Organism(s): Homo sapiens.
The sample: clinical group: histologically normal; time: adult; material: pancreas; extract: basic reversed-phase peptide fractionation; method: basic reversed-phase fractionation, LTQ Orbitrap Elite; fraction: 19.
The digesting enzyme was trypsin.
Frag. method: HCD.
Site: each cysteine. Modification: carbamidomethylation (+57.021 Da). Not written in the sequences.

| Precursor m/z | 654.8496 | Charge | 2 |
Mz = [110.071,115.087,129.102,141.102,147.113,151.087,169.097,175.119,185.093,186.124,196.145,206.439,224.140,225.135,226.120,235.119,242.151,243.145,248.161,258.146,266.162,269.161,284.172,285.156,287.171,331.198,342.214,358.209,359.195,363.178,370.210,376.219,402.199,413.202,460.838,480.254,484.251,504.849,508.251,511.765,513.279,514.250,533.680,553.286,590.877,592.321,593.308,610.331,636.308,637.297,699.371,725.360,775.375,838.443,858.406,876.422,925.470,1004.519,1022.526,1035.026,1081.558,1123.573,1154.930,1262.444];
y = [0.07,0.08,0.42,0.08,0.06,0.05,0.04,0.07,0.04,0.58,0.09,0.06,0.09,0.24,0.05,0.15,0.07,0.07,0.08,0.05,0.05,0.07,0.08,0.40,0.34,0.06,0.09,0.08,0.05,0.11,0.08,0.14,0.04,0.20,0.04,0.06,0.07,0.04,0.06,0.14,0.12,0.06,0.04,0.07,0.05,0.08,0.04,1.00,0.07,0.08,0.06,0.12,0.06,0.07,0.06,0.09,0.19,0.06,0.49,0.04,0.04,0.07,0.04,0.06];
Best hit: GKTPSLDPHQTK (99%)
Molecular formula: C56H93N17O19; Bond coverage: 10 of 11; Precursor neutral mass: 1307.685 Da
Peak annotations:
110.071 → imm. H
129.102 → y1-H2O
147.113 → y1
169.097 → b2-NH3
185.093 → internal PS
186.124 → b2
235.119 → internal PH
248.161 → y2
269.161 → b3-H2O
287.171 → b3
358.209 → y3-H2O
359.195 → y3-NH3
363.178 → internal PHQ
376.219 → y3
413.202 → internal PSLD
511.765 → y9 2+
513.279 → y4
553.286 → y10-H2O 2+
592.321 → y5-H2O
593.308 → y5-NH3
610.331 → y5
699.371 → b7
725.360 → y6
838.443 → y7
925.470 → y8
1004.519 → y9-H2O
1022.526 → y9
1123.573 → y10